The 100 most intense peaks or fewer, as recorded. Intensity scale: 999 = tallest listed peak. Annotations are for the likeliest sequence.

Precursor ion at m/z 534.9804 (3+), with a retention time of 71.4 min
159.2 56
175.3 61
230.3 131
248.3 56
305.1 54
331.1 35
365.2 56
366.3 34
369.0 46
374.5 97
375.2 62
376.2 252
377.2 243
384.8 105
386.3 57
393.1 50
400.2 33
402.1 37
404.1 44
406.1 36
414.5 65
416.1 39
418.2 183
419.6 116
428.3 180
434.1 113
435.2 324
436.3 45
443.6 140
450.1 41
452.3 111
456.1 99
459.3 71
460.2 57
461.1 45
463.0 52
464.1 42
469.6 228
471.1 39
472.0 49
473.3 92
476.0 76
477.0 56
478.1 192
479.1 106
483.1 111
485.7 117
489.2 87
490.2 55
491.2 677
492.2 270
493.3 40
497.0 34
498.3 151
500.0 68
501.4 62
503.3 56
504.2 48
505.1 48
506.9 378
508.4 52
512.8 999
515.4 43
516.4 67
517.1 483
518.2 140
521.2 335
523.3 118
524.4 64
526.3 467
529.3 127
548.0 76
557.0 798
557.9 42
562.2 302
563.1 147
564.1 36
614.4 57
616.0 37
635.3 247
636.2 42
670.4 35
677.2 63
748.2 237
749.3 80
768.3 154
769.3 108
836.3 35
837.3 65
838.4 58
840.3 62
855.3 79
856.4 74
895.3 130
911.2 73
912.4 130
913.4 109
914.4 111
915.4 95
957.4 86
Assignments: 376.2 is y1 +K(+229.16), 491.2 is y2 +D, 562.2 is y3 +A, 748.2 is y4 +W, 374.5 is y4^2, 418.2 is y5^2 +S, 768.3 is b6, 384.8 is b6^2, 428.3 is b7^2 +S, 521.2 is b8^2 +W, 557.0 is b9^2 +A, 492.2 is y2+i, 563.1 is y3+i, 749.3 is y4+i
Peptide matches: {"(+229.16)-LAPTGVSWADK(+229.16)": "secure"}
Theoretical neutral mass: 1601.9183 Da
Mass error: +0.7 ppm
Share of listed intensity explained: 30%
Backbone bonds with an ion: 5 of 10
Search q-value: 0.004
Organism: Homo sapiens

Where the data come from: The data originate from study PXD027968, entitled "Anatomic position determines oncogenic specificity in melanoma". Sample from Homo sapiens. Experimental condition: strain: WM3918; material: melanoma cells; genotype: CRKL overexpression; extract: anti-V5 immunoprecipitation; multiplexed groups: V5-tagged CRKL bait (6 replicates) and untagged CRKL control (5 replicates). The proteins underwent trypsin digestion. MS/MS on Orbitrap Fusion Lumos, fragmentation by CID. Low-resolution MS/MS; allow 0.5 m/z on fragment masses.